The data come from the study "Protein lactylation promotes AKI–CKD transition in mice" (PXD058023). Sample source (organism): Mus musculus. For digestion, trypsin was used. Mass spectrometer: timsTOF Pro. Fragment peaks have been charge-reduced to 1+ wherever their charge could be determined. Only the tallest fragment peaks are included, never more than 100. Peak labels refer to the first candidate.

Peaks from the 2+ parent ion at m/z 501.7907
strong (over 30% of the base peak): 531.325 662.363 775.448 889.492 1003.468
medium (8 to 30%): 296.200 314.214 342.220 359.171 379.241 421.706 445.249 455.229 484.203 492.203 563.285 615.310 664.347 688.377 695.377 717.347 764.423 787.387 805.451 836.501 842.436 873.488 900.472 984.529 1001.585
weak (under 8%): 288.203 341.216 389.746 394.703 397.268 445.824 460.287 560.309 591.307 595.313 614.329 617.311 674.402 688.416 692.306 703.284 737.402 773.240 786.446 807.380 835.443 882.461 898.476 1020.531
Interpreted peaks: y3 +AK(hib)R = 460.287, y4 +A = 531.325, y5 +M = 662.363, y6 +I = 775.448, y7 +N = 889.492, y7++ = 445.249, b3 +LNI = 341.216, b6 +MAA = 614.329, b4-NH3 = 455.229, int. NIM = 359.171
Putative peptide: LNIMAAK(hib)R (confidence 90%)
Modified residues: hydroxyisobutyrylation on K7; Precursor mass error: -2.3 ppm; Cleavages seen: 6 of 7; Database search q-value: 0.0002; Neutral mass: 1001.567 Da; Residues whose order the peaks leave open: K7-R8